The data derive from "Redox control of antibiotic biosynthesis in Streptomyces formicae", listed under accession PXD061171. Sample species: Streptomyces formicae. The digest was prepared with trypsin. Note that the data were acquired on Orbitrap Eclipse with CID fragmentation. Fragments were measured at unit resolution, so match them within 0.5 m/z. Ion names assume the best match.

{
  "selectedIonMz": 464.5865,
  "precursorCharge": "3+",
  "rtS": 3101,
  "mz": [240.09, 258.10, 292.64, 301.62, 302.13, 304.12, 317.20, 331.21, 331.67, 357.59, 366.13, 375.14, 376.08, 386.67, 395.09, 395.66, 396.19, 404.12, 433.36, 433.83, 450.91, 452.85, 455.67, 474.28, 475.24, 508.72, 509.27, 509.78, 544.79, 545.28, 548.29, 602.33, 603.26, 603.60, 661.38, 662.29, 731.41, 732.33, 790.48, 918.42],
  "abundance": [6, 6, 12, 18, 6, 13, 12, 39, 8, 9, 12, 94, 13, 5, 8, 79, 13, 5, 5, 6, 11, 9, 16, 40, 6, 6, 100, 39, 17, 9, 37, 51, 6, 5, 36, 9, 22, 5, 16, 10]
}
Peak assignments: y2 304.12, y3 375.14, y4 474.28, y5 602.33, y5²⁺ 301.62, y6 731.41, y6²⁺ 366.13, b1 433.36, b2 548.29, b3 661.38, b3²⁺ 331.21, b4 790.48, b4²⁺ 395.66, b5 918.42, b6²⁺ 509.27, b7²⁺ 544.79, y5-H2O²⁺ 292.64, b4-H2O²⁺ 386.67, b5-H2O²⁺ 450.91, y3 M+1 376.08, y4 M+1 475.24, y5 M+1 603.26, b3 M+1 662.29, y6 M+1 732.33
Best hit: [+304.2071]-QDLEQVAER (very high)
Modifications: a TMTpro tag on the N-terminus
Theoretical neutral mass: 1390.7377 Da
Mass error: -0.0 ppm
Matched intensity: 80%
Bonds covered: 7 of 8